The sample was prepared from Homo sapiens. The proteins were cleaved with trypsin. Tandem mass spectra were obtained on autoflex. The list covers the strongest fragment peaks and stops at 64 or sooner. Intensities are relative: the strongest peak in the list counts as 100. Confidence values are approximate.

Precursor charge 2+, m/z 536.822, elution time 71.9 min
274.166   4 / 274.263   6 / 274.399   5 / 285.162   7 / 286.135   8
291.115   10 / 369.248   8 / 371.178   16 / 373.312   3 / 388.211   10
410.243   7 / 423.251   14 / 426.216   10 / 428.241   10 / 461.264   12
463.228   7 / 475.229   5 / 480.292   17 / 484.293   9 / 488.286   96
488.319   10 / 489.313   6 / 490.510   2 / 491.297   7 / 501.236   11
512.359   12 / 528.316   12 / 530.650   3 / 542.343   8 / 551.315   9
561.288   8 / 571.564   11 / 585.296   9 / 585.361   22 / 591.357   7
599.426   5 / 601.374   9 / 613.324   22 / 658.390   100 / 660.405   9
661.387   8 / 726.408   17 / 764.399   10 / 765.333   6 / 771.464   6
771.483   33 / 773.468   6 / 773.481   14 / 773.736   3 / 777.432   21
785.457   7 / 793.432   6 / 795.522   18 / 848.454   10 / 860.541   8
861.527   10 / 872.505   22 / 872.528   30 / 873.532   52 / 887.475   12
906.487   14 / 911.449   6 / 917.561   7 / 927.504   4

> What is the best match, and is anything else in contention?
- SLTLGIPMLK - very strong, 99%

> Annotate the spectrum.
488.286 = y4, 601.374 = y5, 658.390 = y6, 771.483 = y7, 872.528 = y8, 585.361 = b6, 528.316 = p-NH3(2+)

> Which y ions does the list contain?
y4, y5, y6, y7 and y8.

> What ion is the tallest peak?
The annotation at m/z 658.390 is y6, which stands for the last 6 residues (GIPMLK), charge 1+.